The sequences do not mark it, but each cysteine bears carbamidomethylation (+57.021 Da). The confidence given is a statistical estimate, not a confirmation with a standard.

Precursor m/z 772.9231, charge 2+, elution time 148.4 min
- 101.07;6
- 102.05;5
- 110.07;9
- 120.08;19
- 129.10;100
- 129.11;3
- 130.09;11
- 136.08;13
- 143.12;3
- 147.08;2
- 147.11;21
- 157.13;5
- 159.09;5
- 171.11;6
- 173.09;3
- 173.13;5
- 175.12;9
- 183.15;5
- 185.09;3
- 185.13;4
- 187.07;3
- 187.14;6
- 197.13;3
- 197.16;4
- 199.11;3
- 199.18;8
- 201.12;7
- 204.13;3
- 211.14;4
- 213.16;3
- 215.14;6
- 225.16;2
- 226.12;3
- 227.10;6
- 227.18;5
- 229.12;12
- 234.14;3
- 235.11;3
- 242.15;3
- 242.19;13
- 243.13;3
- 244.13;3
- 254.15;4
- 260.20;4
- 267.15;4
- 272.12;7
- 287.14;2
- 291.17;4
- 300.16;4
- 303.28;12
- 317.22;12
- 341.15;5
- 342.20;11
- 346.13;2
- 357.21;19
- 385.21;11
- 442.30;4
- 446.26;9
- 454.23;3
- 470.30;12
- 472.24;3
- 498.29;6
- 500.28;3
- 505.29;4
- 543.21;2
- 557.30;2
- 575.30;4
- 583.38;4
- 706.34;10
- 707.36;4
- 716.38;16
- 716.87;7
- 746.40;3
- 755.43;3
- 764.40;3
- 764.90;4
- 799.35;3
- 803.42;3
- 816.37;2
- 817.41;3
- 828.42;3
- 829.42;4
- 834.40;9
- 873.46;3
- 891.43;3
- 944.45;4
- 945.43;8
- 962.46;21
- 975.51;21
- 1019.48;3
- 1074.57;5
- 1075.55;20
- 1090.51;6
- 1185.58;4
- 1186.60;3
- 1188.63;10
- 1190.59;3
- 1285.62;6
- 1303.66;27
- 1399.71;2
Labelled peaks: {"101.07": "Q immonium", "102.05": "E immonium", "129.10": "y1-H2O", "130.09": "y1-NH3", "147.11": "y1", "225.16": "b2-NH3", "242.19": "b2", "260.20": "y2", "300.16": "internal EGL", "317.22": "y3", "342.20": "internal DLL", "357.21": "b3", "442.30": "a4", "446.26": "y4", "470.30": "b4", "557.30": "y5-H2O", "575.30": "y5", "583.38": "b5", "706.34": "y6", "716.38": "y12++", "764.40": "prec-NH3++", "764.90": "prec-NH3++ 13C", "834.40": "y7", "944.45": "y8-H2O", "945.43": "y8-NH3", "962.46": "y8", "1075.55": "y9", "1188.63": "y10", "1303.66": "y11"}
Sequence: IKDLLQQMEEGLK, very strong, 99%
Modified residues: none
Theoretical neutral mass: 1543.8280 Da
Intensity explained: 52%
Bond coverage: 12 of 12
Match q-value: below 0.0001
Protein match: LanC-like protein 2 (LANCL2, Q9NS86)
Protein positions: 81-93
Organism: Homo sapiens
Neutral mass: 1543.832 Da

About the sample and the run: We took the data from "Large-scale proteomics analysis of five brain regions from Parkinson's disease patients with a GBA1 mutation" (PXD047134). Derived from Homo sapiens. The sample: material: brain tissue; clinical group: control. The protease used was trypsin. The spectra come from Q Exactive HF, and fragmentation was by HCD.